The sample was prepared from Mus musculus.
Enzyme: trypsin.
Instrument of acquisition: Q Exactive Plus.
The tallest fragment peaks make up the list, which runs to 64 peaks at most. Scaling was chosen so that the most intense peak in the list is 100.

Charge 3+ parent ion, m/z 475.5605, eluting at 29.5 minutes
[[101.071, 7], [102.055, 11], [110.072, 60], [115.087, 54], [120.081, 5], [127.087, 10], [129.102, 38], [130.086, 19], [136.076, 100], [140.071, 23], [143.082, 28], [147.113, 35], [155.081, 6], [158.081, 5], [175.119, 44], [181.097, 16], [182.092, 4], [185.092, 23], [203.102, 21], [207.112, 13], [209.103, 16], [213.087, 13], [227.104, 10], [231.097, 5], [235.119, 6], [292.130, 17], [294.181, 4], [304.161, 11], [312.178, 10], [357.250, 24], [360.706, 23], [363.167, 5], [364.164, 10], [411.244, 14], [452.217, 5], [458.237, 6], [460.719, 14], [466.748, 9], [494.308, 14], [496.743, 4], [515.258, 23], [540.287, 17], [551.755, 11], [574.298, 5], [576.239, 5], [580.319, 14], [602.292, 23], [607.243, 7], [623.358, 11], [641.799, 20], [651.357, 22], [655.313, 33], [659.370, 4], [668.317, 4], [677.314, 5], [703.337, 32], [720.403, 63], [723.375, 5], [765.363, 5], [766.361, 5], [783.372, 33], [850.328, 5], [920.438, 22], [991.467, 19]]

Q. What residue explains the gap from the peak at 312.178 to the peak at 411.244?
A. For a gap of 99.066, the match is valine (V), with residue mass 99.068.

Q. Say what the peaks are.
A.
101.071	Imm-Q
102.055	Imm-E
110.072	Imm-H
115.087	a2
136.076	Imm-Y
143.082	b2
175.119	y1
209.103	int. AH
292.130	int. YQ
312.178	y2
363.167	int. AYQ
411.244	y3
460.719	y7 2+
540.287	y4
551.755	y9-NH3 2+
641.799	y10 2+
655.313	y5
668.317	y11-H2O 2+
677.314	y11 2+
765.363	y6-H2O
783.372	y6
920.438	y7
991.467	y8

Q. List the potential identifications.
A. AAYQAHQDEVHR
ID confidence: near certain
Other possibilities: none in contention

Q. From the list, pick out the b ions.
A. b2.